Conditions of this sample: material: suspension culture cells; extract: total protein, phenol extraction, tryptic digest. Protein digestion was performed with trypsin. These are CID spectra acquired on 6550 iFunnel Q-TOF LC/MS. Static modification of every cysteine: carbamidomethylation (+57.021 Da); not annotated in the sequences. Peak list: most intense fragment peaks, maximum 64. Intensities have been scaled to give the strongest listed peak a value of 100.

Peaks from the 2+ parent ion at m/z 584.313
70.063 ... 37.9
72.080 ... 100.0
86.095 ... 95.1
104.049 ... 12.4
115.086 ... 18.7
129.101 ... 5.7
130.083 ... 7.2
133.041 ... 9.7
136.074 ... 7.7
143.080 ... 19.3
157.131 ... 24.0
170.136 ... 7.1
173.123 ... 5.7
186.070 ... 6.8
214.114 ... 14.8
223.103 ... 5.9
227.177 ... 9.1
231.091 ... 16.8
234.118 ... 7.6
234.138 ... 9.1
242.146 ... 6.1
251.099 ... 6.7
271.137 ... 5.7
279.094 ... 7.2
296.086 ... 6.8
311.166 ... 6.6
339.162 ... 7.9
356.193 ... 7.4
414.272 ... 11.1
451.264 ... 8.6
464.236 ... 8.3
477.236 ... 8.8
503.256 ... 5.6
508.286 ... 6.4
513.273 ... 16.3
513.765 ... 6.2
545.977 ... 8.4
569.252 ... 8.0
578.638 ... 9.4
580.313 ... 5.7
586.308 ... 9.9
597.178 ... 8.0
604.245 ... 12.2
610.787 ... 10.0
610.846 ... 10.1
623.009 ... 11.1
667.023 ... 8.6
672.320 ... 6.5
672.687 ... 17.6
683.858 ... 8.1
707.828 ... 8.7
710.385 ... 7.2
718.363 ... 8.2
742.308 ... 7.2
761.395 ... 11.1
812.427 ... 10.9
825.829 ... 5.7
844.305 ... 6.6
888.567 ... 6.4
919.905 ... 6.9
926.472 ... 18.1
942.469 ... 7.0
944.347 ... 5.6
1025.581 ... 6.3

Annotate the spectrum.
72.080 = imm. V, 86.095 = imm. L/I, 115.086 = a2, 136.074 = imm. Y, 143.080 = b2, 242.146 = b3, 339.162 = b4-NH3, 356.193 = b4, 451.264 = y3, 503.256 = b5, 513.273 = y8^2, 812.427 = y6, 926.472 = y7

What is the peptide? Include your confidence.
{"AAVNFDVLYR": "99%"}

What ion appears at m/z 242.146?
You are looking at b3 at m/z 242.146, which corresponds to the first 3 residues (AAV), charge 1+.